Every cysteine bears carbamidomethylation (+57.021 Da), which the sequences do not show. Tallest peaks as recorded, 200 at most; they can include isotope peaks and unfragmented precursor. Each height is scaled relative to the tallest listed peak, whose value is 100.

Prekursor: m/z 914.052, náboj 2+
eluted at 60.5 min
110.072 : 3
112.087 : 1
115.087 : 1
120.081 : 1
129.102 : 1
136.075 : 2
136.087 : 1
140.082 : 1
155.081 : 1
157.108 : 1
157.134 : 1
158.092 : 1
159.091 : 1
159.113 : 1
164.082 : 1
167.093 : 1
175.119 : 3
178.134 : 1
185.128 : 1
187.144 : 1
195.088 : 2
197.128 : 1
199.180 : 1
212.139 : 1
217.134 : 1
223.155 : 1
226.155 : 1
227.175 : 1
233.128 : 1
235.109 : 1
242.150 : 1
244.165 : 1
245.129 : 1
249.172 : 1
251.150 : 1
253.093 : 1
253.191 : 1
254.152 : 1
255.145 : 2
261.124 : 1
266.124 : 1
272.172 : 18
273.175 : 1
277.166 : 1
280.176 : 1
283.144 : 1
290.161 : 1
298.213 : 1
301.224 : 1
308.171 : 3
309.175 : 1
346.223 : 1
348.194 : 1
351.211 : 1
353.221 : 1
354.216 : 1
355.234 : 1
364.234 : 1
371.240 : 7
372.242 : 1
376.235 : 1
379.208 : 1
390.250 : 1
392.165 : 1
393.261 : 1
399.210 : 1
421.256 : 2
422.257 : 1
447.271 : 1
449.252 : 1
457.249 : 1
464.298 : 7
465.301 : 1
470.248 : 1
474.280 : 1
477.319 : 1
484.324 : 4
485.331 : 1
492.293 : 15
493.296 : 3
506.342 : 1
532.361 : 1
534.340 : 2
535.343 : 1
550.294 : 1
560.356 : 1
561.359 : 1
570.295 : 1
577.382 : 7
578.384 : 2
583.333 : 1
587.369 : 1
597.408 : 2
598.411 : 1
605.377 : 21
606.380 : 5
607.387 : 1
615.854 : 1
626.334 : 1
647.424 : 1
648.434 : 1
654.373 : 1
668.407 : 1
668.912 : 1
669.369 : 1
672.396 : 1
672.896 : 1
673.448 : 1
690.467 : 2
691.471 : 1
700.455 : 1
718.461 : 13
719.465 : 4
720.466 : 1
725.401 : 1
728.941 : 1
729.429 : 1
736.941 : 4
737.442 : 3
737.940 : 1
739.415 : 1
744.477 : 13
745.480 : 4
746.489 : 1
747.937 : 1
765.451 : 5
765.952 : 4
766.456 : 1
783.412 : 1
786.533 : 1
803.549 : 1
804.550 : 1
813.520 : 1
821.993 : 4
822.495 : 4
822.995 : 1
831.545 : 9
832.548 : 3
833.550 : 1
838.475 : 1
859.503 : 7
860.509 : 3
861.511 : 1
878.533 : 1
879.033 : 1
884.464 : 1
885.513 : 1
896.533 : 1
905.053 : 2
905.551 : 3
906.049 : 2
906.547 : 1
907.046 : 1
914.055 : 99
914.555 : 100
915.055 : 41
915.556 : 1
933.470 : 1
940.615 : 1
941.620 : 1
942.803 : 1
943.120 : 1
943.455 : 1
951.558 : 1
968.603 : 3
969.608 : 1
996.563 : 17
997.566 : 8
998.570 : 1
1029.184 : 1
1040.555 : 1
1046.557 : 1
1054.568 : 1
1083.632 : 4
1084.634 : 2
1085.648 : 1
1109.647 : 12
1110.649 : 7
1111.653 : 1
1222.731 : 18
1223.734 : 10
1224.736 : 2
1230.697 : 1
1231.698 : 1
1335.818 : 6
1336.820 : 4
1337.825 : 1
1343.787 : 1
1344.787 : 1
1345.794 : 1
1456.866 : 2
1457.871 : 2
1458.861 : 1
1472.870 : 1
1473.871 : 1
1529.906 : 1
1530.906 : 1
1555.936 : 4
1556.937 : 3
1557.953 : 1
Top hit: ALLGHILLHDFLLVPR - secure, 99%
Modified residues: none | Elemental formula: C88H143N23O19 | Theoretical neutral mass: 1826.0931 Da | Explained intensity: 93% | Protein match: Lysosomal alpha-glucosidase (GAA, P10253) | Protein positions: 25-40 | Order taken from the database: none
Annotated peaks: 175.12 = y(1), 272.17 = y(2), 371.24 = y(3), 484.32 = y(4), 597.41 = y(5), 744.48 = y(6), 859.50 = y(7), 996.56 = y(8), 1109.65 = y(9), 1222.73 = y(10), 1335.82 = y(11), 668.41 = y(11)^2, 1472.87 = y(12), 736.94 = y(12)^2, 1529.91 = y(13), 765.45 = y(13)^2, 821.99 = y(14)^2, 878.53 = y(15)^2, 185.13 = b(2), 298.21 = b(3), 355.23 = b(4), 492.29 = b(5), 605.38 = b(6), 718.46 = b(7), 831.55 = b(8), 968.60 = b(9), 1083.63 = b(10), 1230.70 = b(11), 615.85 = b(11)^2, 1343.79 = b(12), 672.40 = b(12)^2, 1456.87 = b(13), 728.94 = b(13)^2, 1555.94 = b(14), 157.11 = y(1)-18, 158.09 = y(1)-17, 255.15 = y(2)-17, 354.22 = y(3)-17, 474.28 = b(5)-18, 587.37 = b(6)-18, 700.46 = b(7)-18, 157.13 = a(2), 464.30 = a(5), 577.38 = a(6), 690.47 = a(7), 803.55 = a(8), 940.62 = a(9), 905.05 = parent-18^2, 914.06 = parent^2, 167.09 = GH-28 internal, 195.09 = GH internal, 197.13 = VP internal, 199.18 = LL-28 internal, 223.16 = HI-28 internal, 227.18 = LL internal, 251.15 = HI internal, 253.09 = HD internal, 308.17 = LGH internal, 364.23 = HIL internal, 421.26 = LLGH internal, 477.32 = HILL internal, 110.07 = immonium H, 112.09 = immonium R-17, 120.08 = immonium F, 273.18 = y(2) 13C, 309.18 = LGH internal 13C, 372.24 = y(3) 13C, 422.26 = LLGH internal 13C, 465.30 = a(5) 13C, 485.33 = y(4) 13C, 493.30 = b(5) 13C, 578.38 = a(6) 13C, 598.41 = y(5) 13C, 606.38 = b(6) 13C, 607.39 = b(6) 13C2, 668.91 = y(11)^2 13C, 672.90 = b(12)^2 13C, 691.47 = a(7) 13C, 719.47 = b(7) 13C, 720.47 = b(7) 13C2, 737.44 = y(12)^2 13C, 737.94 = y(12)^2 13C2, 745.48 = y(6) 13C, 746.49 = y(6) 13C2, 765.95 = y(13)^2 13C, 766.46 = y(13)^2 13C2, 804.55 = a(8) 13C, 822.50 = y(14)^2 13C, 823.00 = y(14)^2 13C2, 832.55 = b(8) 13C, 833.55 = b(8) 13C2, 860.51 = y(7) 13C, 861.51 = y(7) 13C2, 879.03 = y(15)^2 13C, 905.55 = parent-18^2 13C, 906.05 = parent-18^2 13C2, 906.55 = parent-18^2 13C3, 914.56 = parent^2 13C, 915.06 = parent^2 13C2, 915.56 = parent^2 13C3, 941.62 = a(9) 13C, 969.61 = b(9) 13C, 997.57 = y(8) 13C, 998.57 = y(8) 13C2, 1084.63 = b(10) 13C, 1110.65 = y(9) 13C, 1111.65 = y(9) 13C2, 1223.73 = y(10) 13C, 1224.74 = y(10) 13C2, 1231.70 = b(11) 13C, 1336.82 = y(11) 13C, 1337.83 = y(11) 13C2, 1344.79 = b(12) 13C, 1345.79 = b(12) 13C2, 1457.87 = b(13) 13C, 1473.87 = y(12) 13C, 1530.91 = y(13) 13C, 1556.94 = b(14) 13C, 1557.95 = b(14) 13C2

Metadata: The sample was obtained from Homo sapiens. The technique used to fragment the peptides was HCD.